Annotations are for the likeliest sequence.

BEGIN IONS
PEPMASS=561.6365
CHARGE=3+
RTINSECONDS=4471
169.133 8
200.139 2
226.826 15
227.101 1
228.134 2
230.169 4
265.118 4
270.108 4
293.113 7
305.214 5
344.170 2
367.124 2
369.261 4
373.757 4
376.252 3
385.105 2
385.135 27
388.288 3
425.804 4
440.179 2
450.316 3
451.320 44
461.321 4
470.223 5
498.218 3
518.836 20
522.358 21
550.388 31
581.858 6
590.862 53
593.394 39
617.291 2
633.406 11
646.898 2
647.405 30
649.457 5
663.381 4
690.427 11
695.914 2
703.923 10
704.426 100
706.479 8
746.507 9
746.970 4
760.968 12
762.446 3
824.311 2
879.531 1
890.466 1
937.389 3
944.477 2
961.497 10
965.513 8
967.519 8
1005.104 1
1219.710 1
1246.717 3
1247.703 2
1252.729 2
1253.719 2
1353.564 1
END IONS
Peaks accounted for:
265.118  a2
293.113  b2
305.214  intact tag
373.757  y4^2
440.179  b3
451.320  y1
550.388  y2
649.457  y3
746.507  y4
824.311  b7
937.389  b8
Potential peptides:
  YEFPGDDIPVVK(tmtpro) (confidence 99%)
Modifications: a TMTpro tag on K12
Chemical formula: C73[13C]7H120N14[15N]2O23
Monoisotopic mass: 1681.8888 Da
Backbone bonds with an ion: 7 of 11
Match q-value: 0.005
Measured neutral mass: 1681.888 Da
Residues the ladder does not order: Y1-E2, P4-D7

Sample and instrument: Digestion of the proteins employed trypsin. Instrument used: Orbitrap Fusion Lumos.